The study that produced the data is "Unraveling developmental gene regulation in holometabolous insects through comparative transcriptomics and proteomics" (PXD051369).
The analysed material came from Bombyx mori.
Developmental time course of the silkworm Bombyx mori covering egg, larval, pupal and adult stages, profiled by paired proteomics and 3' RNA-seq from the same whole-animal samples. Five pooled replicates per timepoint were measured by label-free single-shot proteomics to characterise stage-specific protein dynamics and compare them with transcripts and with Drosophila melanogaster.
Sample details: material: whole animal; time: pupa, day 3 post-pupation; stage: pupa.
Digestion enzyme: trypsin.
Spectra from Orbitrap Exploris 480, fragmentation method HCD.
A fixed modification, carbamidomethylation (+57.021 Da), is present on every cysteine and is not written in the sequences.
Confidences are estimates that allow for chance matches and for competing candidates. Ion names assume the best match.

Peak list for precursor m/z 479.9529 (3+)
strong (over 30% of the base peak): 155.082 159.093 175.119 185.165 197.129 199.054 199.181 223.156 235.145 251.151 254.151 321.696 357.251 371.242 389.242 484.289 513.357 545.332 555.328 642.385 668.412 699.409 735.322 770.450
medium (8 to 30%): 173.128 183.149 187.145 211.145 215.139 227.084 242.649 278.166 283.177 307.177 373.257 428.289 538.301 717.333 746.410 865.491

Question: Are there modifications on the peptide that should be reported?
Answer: None to report.

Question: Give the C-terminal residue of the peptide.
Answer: That is lysine (K).

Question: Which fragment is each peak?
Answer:
y3 +LEK: 389.242
y5 +GV: 545.332
y6 +P: 642.385
y6++: 321.696
y7 +G: 699.409
y8 +A: 770.450
b4: 484.289
b4++: 242.649
b5 +A: 555.328
b5++: 278.166
b6 +L: 668.412
b2-NH3: 211.145
b5-NH3: 538.301
internal PGV: 254.151

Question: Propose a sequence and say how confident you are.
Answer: KVQQALAGPGVLEK
Posterior probability: 0.99